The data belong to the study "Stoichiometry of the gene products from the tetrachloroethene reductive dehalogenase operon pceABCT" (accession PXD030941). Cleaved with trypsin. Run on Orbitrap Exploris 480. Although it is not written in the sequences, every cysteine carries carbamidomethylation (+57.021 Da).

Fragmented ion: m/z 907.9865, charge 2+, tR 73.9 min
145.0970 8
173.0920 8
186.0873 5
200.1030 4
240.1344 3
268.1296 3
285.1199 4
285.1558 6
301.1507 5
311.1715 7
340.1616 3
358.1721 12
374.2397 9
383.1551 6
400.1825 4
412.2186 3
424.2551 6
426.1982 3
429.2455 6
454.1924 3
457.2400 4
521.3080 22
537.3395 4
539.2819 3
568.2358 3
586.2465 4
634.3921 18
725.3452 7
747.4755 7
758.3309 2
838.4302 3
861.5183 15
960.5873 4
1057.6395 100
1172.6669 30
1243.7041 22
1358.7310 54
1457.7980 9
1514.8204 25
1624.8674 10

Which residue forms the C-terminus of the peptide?
K, lysine.

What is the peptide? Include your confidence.
TAQGVDADPVNIIFGGLK
Confidence: 99%
Other possibilities: none close

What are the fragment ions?
374.2397 [y4]; 521.3080 [y5]; 634.3921 [y6]; 747.4755 [y7]; 861.5183 [y8]; 960.5873 [y9]; 1057.6395 [y10]; 1172.6669 [y11]; 1243.7041 [y12]; 1358.7310 [y13]; 1457.7980 [y14]; 1514.8204 [y15]; 173.0920 [b2]; 301.1507 [b3]; 358.1721 [b4]; 457.2400 [b5]; 758.3309 [b8]; 1624.8674 [y16-H2O]; 340.1616 [b4-H2O]; 145.0970 [a2]; 429.2455 [a5]; 186.0873 [internal QG]; 200.1030 [internal AQ]; 285.1558 [internal QGV]; 311.1715 [internal PVN]; 400.1825 [internal QGVD]; 424.2551 [internal PVNI]; 426.1982 [internal DPVN]; 537.3395 [internal PVNII]

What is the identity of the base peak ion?
Ion y10 is the peak at m/z 1057.6395: the last 10 residues (PVNIIFGGLK), charge 1+.

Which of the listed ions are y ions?
y4, y5, y6, y7, y8, y9, y10, y11, y12, y13, y14 and y15.

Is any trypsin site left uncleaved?
It has none.